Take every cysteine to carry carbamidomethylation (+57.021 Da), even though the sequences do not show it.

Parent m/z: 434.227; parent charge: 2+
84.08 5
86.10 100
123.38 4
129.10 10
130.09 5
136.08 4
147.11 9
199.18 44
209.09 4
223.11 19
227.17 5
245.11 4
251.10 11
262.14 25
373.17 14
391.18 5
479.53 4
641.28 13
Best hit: LLSYEDK
Probability correct: 0.98
Also possible: none in contention
Mods: none | Molecular formula: C39H62N8O14 | Monoisotopic mass: 866.4385 Da | Explained intensity: 96% | Cleavages seen: 4 of 6 | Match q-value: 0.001 | Protein match: Maltodextrin phosphorylase (malP, P29849)
Assignments: 84.08 [immonium K-NH3] | 86.10 [immonium L/I] | 129.10 [y1-H2O] | 130.09 [y1-NH3] | 136.08 [immonium Y] | 147.11 [y1] | 199.18 [a2] | 223.11 [int. SY-CO] | 227.17 [b2] | 245.11 [y2-NH3] | 251.10 [int. SY] | 262.14 [y2] | 373.17 [y3-H2O] | 391.18 [y3] | 641.28 [y5]

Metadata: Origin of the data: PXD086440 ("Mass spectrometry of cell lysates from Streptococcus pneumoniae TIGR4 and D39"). Species in the dataset: Streptococcus pneumoniae TIGR4 and Streptococcus pneumoniae D39. enzyme=trypsin. Measurements were performed with Q Exactive HF as the instrument.